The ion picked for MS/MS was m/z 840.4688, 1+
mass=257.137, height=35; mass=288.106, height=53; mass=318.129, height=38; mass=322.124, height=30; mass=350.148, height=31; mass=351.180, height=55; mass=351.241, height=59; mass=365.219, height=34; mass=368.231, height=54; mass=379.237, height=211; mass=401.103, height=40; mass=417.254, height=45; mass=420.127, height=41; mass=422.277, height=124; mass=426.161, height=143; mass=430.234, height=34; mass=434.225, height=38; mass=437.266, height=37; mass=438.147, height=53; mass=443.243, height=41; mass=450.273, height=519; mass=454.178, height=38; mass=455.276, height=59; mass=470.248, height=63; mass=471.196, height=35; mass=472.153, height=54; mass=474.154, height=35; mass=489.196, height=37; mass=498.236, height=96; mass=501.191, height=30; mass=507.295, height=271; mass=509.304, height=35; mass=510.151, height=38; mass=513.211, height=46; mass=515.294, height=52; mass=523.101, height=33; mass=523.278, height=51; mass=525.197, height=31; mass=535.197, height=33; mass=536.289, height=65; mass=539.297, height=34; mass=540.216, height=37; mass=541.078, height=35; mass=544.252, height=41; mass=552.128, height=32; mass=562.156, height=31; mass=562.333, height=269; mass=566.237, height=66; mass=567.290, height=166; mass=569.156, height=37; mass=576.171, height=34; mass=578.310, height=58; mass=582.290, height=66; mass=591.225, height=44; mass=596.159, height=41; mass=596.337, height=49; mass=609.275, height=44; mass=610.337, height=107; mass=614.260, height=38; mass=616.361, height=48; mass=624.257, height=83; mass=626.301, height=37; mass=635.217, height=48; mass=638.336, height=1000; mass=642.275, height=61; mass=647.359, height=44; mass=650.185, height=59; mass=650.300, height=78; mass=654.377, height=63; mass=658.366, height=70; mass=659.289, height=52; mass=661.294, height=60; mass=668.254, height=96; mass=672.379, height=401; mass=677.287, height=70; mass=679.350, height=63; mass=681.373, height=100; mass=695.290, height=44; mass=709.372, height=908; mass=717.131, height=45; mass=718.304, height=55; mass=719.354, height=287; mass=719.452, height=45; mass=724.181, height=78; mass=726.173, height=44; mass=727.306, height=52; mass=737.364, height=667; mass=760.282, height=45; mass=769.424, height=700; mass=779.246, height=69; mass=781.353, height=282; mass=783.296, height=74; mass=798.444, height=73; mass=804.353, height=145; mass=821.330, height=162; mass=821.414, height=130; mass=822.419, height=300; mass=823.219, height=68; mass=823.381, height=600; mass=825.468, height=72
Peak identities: b7+ 638.336 | b8+ 709.372 | y8+ 769.424 | b5+ 450.273 | y7+ 672.379 | b6+ 507.295 | b4+ 379.237 | internal-PPLAGM 567.290 | a5+ 422.277 | a7+ 610.337 | a8+ 681.373 | internal-PLAGM 470.248 | a4+ 351.241
Leading candidate: APPLAGMAI
Confidence: 99%
Modified residues: none
Monoisotopic mass: 839.4575 Da
Intensity explained: 41%
Backbone bonds with an ion: 7 of 8
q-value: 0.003
Protein match: Transcription intermediary factor 1-beta (TRIM28, Q13263)
Protein positions: 544-552
Species: Homo sapiens
Neutral mass: 839.462 Da
Residues the ladder does not order: P3-L4

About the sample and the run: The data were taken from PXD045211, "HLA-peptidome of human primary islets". Source species: Homo sapiens. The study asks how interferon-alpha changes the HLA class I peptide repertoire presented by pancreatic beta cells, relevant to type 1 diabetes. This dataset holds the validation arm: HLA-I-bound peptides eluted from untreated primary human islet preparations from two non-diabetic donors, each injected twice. Experimental condition: material: pancreatic islets; clinical group: non-diabetic donor; treatment: none (untreated); extract: HLA class I-bound peptides (W6/32 immunoprecipitation). The spectra come from peptides that were not subjected to protease digestion. Tandem mass spectra were obtained on timsTOF SCP.